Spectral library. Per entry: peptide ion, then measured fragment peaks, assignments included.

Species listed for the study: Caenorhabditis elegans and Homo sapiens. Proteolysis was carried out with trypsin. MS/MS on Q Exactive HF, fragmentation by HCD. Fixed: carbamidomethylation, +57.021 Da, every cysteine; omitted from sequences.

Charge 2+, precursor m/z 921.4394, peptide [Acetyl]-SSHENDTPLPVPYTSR
175.119 11 y1
197.103 8 internal SH-CO
210.050 5
225.098 11 internal SH
262.151 9 y2
267.109 8 internal HE
308.135 7
326.146 32 a3
336.130 20 b3-H2O
354.141 65 b3
363.199 8 y3
455.190 13 a4
465.172 5 b4-H2O
483.183 54 b4
496.179 6 internal HEND
597.228 22 b5
606.292 13 y5-NH3
623.315 89 y5
694.243 5 b6-H2O
712.254 41 b6
769.281 7
795.288 21 b7-H2O
796.279 6 b7-NH3
813.285 21
819.437 72 y7
892.348 5 b8-H2O
912.434 12 prec-H2O++
932.517 6 y8
995.440 6 a9
1005.433 5 b9-H2O
1023.439 15 b9
1029.574 100 y9
1086.596 8
1130.619 41 y10
1219.549 9 b11
1245.646 19 y11
1342.660 6 y12-NH3
1359.688 36 y12
1470.709 6 y13-H2O
1488.733 32 y13
P(correct): 0.99

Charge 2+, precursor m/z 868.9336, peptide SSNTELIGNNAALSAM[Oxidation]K
129.102 22 y1-H2O
130.086 14 y1-NH3
136.076 15
147.113 25 y1
175.119 14
187.144 100
198.087 13
202.083 16
215.139 84
216.098 29
218.150 26
246.090 23
294.149 17 y2
345.141 14 internal NTE
365.186 16 y3
372.151 21 b4-H2O
388.214 14
388.256 17
390.160 14 b4
452.218 46 y4
459.293 17
501.193 34 b5-H2O
519.204 24 b5
530.331 16
565.300 17 y5
614.279 23 b6-H2O
615.262 15 b6-NH3
636.333 13 y6
928.483 51 y10-CH4SO
978.492 12
992.484 63 y10
1003.508 16
1004.493 15
1041.573 23 y11-CH4SO
1105.565 24 y11
1118.531 27
1154.634 14
1218.660 21 y12
1390.635 14
1391.626 15
P(correct): 0.99

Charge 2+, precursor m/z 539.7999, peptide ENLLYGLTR
84.045 12 imm(E-H2O)
86.097 85 imm(L/I)
102.055 16 a1
136.076 10 imm(Y)
143.118 9 internal GL-CO
147.112 3
158.092 3 y1-NH3
171.113 7 internal GL
175.119 22 y1
181.060 5
185.165 4
199.072 8
199.181 5
200.139 4 internal NL-CO
201.123 5
209.055 7
216.098 6 a2
221.092 4 internal YG
226.082 35 b2-H2O
227.066 4 b2-NH3
228.133 4 internal NL
244.065 3
244.093 62 b2
249.159 4
259.140 13 y2-NH3
276.166 9 y2
294.145 17
311.171 20
334.176 4 internal LYG
339.166 28 b3-H2O
357.175 17 b3
407.229 7
425.240 6
429.248 5 y4-NH3
439.703 4
446.272 55 y4
592.309 5 y5-NH3
609.336 100 y5
722.419 43 y6
835.506 20 y7
P(correct): 0.99

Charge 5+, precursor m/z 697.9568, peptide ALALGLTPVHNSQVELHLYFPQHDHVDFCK
242.150 31 internal ALG
251.151 18 internal LH
256.166 100 b3
272.160 19 internal GLT
307.144 30 y2
400.702 16
454.212 33 y3
569.237 28 y4
571.293 22
614.954 13 y14+++
615.283 20
641.784 38 y10++
663.312 18
663.565 17
668.307 16 y5
712.346 33
712.593 47
715.321 18 y11++
737.608 17
737.853 18
763.416 15
780.138 16
780.383 23
780.633 24
796.851 22 y12++
799.400 23
800.389 29 y19+++
805.367 29 y6
808.399 24
853.396 35 y13++
884.089 30 y21+++
920.395 21 y7
921.923 27 y14++
949.457 33 y23+++
1057.449 17 y8
1257.088 15 y20++
1275.656 14
1282.558 42 y10
1429.646 13 y11
1592.701 17 y12
P(correct): 0.99